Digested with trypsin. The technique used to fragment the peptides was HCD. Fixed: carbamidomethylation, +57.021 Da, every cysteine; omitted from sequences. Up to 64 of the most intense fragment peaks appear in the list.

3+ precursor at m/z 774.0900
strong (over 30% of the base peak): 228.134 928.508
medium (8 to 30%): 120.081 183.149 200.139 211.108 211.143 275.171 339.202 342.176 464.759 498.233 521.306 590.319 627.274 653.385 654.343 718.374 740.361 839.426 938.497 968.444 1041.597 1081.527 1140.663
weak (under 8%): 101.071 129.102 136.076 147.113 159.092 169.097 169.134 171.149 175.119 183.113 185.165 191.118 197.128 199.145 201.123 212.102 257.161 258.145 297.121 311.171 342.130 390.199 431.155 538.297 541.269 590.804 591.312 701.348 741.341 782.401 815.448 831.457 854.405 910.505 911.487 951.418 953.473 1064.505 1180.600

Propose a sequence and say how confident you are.
NLNPVWDEIVVLPIQSLDQK
Match confidence: high, 99%

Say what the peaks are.
y1+ (147.113), y2+ (275.171), y3+ (390.199), y5+ (590.319), y6+ (718.374), y7+ (831.457), y8+ (928.508), y8++ (464.759), y9+ (1041.597), y9++ (521.306), y10+ (1140.663), b2+ (228.134), b3+ (342.176), b5+ (538.297), b8+ (968.444), b9+ (1081.527), b10+ (1180.600), y1-H2O+ (129.102), y2-H2O+ (257.161), y2-NH3+ (258.145), y6-NH3+ (701.348), y8-H2O+ (910.505), y8-NH3+ (911.487), b2-NH3+ (211.108), b8-NH3+ (951.418), b9-NH3+ (1064.505), a2+ (200.139), int(PV-CO) (169.134), int(VV-CO) (171.149), int(SL-H2O) (183.113), int(LP-CO) (183.149), int(PV) (197.128), int(VV) (199.145), int(SL) (201.123), int(LP) (211.143), int(NP) (212.102), int(NPV) (311.171), int(PIQ) (339.202), int(WDE) (431.155), int(PVWD) (498.233), int(PVWDE) (627.274), int(PIQSLD) (654.343), int(PVWDEI) (740.361), imm(Q) (101.071), imm(W) (159.092)

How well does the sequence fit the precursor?
A theoretical m/z of 774.0898 puts the error at +0.3 ppm.